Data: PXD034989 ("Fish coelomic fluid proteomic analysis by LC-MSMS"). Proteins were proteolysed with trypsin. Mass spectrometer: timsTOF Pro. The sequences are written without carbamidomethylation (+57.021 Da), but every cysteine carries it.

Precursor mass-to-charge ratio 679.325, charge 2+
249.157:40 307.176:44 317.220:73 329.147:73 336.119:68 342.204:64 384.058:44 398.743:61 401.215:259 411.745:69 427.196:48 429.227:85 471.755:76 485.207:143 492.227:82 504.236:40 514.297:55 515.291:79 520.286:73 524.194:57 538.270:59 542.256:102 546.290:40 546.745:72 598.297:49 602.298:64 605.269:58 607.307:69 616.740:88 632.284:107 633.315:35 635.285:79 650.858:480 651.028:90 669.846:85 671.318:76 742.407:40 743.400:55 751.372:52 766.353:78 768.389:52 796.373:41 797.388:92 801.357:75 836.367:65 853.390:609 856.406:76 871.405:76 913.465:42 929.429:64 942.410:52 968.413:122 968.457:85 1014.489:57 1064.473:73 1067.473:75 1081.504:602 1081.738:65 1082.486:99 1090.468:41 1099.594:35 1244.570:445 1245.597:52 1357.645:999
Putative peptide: IYIDSNNHPER
ID confidence: near certain, 99%
Competing matches: none found
Molecular formula: C58H88N18O20; Share of listed intensity explained: 48%; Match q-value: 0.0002; Residues whose order the peaks leave open: P9-R11
Fragment ions: a2 (249.157) | y3 (401.215) | y7(2+) (427.196) | y4 (538.270) | y5-NH3 (635.285) | y6 (766.353) | y7-NH3 (836.367) | y7 (853.390) | y8 (968.413) | y9-NH3 (1064.473) | y9 (1081.504) | y10 (1244.570) | precursor (1357.645)